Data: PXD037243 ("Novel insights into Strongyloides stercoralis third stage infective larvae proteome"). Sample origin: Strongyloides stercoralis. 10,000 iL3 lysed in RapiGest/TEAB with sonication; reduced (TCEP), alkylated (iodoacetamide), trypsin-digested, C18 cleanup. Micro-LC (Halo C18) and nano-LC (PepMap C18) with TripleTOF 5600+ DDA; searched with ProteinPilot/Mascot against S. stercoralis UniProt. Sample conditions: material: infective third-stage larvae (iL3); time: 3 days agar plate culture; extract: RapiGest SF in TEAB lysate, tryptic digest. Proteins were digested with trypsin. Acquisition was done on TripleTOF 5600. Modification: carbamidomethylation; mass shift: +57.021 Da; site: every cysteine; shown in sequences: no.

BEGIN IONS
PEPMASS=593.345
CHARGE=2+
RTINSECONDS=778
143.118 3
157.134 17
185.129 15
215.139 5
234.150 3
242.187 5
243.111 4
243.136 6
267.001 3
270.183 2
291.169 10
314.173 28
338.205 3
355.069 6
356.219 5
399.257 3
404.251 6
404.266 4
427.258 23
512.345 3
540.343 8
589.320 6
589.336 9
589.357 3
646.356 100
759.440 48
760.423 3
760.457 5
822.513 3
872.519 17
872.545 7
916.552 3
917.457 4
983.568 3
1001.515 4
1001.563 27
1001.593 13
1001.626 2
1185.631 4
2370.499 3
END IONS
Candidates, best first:
* AIELLGGQLGSK 99%
Mods: none
Molecular formula: C52H92N14O17
Explained intensity: 79%
Bonds covered: 8 of 11
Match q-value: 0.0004
Protein match: fumarate hydratase (A0A0K0ERT9)
Position in protein: 137-148
Residues whose order the peaks leave open: A1-I2, G7-Q8, S11-K12
Assigned peaks: [(234.150, "y2"), (291.169, "y3"), (404.251, "y4"), (589.336, "y6"), (646.356, "y7"), (759.440, "y8"), (872.519, "y9"), (1001.563, "y10"), (185.129, "b2"), (314.173, "b3"), (427.258, "b4"), (540.343, "b5"), (983.568, "y10-H2O"), (157.134, "a2"), (512.345, "a5"), (215.139, "int(IE-CO)"), (243.111, "int(GGQ)"), (243.136, "int(IE)"), (356.219, "int(IEL)")]